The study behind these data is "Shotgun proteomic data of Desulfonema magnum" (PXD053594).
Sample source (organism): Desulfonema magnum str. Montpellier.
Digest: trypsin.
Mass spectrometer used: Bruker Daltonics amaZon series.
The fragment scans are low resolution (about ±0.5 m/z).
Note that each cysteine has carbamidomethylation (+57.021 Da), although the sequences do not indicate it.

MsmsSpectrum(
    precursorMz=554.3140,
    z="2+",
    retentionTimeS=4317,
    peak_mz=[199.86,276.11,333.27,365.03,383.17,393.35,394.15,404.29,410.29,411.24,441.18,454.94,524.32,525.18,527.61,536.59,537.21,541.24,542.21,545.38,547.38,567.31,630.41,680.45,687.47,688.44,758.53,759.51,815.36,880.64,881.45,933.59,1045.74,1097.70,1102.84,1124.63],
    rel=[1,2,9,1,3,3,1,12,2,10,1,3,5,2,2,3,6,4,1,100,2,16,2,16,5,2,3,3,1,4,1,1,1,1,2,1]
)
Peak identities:
- 276.11: y2 +TR
- 333.27: y3 +G
- 404.29: y4 +A
- 567.31: y5 +Y
- 680.45: y6 +L
- 880.64: y8 +SI
- 541.24: b5
- 933.59: b9
- 410.29: b4-H2O
- 411.24: b4-NH3
- 524.32: b5-NH3
- 687.47: b6-NH3
- 758.53: b7-NH3
- 545.38: precursor-H2O(2+)
- 525.18: b5-NH3 iso1
- 542.21: b5 iso1
- 688.44: b6-NH3 iso1
- 881.45: y8 iso1
Best candidate: QVSILYAGTR
Probability: 0.99
Chemical formula: C49H82N14O15; Calculated monoisotopic mass: 1106.6084 Da; Mass error: +4.5 ppm; Explained intensity: 84%; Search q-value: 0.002; Source protein: ATP synthase subunit alpha (atpA, A0A975BXY0); Position in protein: 442-451; Organism: Desulfonema magnum; Neutral mass: 1106.613 Da; Stretches of unproven order: Q1-V2, S3-I4